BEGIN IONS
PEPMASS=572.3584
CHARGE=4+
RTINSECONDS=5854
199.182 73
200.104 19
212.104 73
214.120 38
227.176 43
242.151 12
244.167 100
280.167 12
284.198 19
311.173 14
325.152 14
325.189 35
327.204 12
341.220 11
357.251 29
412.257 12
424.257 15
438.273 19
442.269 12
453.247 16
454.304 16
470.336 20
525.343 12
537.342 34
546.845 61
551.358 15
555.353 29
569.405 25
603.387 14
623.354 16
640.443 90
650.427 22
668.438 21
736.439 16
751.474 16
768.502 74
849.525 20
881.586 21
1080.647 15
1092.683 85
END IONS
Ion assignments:
244.167,y(2) +PK
357.251,y(3) +L
470.336,y(4) +L
569.405,y(5) +V
640.443,y(6) +A
768.502,y(7) +Q
881.586,y(8) +I
1092.683,y(10) +PN
546.845,y(10)++
603.387,y(11)++ +L
227.176,b(2) +LL
284.198,b(3) +G
341.220,b(4) +G
454.304,b(5) +I
555.353,b(6) +T
668.438,b(7) +I
1080.647,b(12)
751.474,y(7)-NH3
537.342,b(6)-H2O
650.427,b(7)-H2O
849.525,b(9)-H2O
199.182,a(2)
200.104,int. AQ
212.104,int. PN
214.120,int. GGV
242.151,int. IQ
325.189,int. LPN
327.204,int. GGVL
412.257,int. IQAV
424.257,int. VLPN
438.273,int. LPNI
453.247,int. PNIQ
623.354,int. PNIQAV
Best candidate: LLGGITIAQGGVLPNIQAVLLPK isolated at M+1, probability 99%
Modified residues: none | Share of listed intensity explained: 92% | Bond coverage: 15 of 22 | Order not shown by the fragments: A8-V12, P14-N15, P22-K23

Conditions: Conditions of this sample: organism: Montipora capitata; material: skeletal matrix; treatment: non-bleached. The sample was digested using trypsin. MS2 spectra: HCD, acquired on Q Exactive.